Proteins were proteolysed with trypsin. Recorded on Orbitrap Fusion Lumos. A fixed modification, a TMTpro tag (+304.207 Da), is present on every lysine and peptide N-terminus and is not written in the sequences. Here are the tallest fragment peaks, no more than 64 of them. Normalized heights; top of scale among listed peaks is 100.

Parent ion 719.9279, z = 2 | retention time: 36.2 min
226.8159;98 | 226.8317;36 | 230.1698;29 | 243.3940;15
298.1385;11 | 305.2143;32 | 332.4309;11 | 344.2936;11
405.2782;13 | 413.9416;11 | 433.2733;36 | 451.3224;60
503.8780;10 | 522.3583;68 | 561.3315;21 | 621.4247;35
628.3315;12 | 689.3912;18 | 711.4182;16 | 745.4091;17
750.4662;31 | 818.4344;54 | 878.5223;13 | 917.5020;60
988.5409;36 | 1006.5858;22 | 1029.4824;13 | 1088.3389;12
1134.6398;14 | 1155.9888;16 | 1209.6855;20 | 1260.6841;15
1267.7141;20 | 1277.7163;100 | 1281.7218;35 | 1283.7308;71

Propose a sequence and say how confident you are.
QQQEVAK (prob. 99%)

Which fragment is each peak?
mz,ion
522.3583,y(2)
451.3224,y(1)
917.5020,b(5)
818.4344,b(4)
433.2733,b(1)
988.5409,b(6)
621.4247,y(3)
305.2143,whole tag
750.4662,y(4)
1006.5858,y(6)
561.3315,b(2)
689.3912,b(3)
711.4182,p-17^2
878.5223,y(5)
405.2782,a(1)

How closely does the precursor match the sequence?
m/z (calc) = 719.9291; error = -1.7 ppm.

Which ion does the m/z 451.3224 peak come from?
Peak m/z 451.3224 -> y(1): the last residue (K), charge 1+.

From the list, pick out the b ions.
b1, b2, b3, b4, b5 and b6.

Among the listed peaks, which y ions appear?
y1, y2, y3, y4, y5 and y6.